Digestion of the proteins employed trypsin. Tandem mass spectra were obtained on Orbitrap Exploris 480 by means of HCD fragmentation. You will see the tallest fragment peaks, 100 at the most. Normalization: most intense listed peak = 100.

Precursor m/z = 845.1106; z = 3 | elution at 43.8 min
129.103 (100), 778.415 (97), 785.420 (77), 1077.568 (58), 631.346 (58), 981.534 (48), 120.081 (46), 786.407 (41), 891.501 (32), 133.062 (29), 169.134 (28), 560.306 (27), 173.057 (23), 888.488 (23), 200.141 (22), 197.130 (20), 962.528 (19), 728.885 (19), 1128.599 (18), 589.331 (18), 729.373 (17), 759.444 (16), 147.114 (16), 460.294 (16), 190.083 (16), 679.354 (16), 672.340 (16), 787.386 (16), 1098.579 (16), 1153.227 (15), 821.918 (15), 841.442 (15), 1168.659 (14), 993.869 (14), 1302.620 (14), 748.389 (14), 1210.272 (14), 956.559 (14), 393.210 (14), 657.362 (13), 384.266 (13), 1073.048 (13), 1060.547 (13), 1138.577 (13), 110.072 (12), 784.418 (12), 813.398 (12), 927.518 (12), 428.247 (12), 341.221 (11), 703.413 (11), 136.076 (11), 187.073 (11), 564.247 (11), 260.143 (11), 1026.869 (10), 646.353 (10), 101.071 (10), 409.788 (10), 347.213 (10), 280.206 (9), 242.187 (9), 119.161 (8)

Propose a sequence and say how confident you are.
AKIASGEQPVFDNVDALFAKLEGN (prob. 99%)

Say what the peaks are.
y7 at 778.42, b8 at 785.42, y10 at 1077.57, y6 at 631.35, b10 at 981.53, immonium F at 120.08, b15²⁺ at 786.41, y8 at 891.50, y1 at 133.06, int. PV-CO at 169.13, y5 at 560.31, y2-NH3 at 173.06, b2 at 200.14, int. PV at 197.13, y9 at 962.53, b14²⁺ at 728.89, b11 at 1128.60, int. LFAK at 460.29, y2 at 190.08, b13²⁺ at 679.35, int. PVFDNV at 672.34, b16²⁺ at 821.92, b8²⁺ at 393.21, b7 at 657.36, b4 at 384.27, y10-NH3 at 1060.55, b16-NH3²⁺ at 813.40, int. GE at 187.07, immonium Q at 101.07, int. FAK at 347.21, int. KI at 242.19

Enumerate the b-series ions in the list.
b2, b4, b7, b8, b10, b11, b13, b14, b15 and b16.

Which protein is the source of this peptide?
Transcriptional regulator, AbrB (DEACI_2905, A0A8S0XCE1), residues 63 to 86.

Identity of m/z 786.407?
mz=786.407; ion=b15²⁺; description=the first 15 residues (AKIASGEQPVFDNVD), charge 2+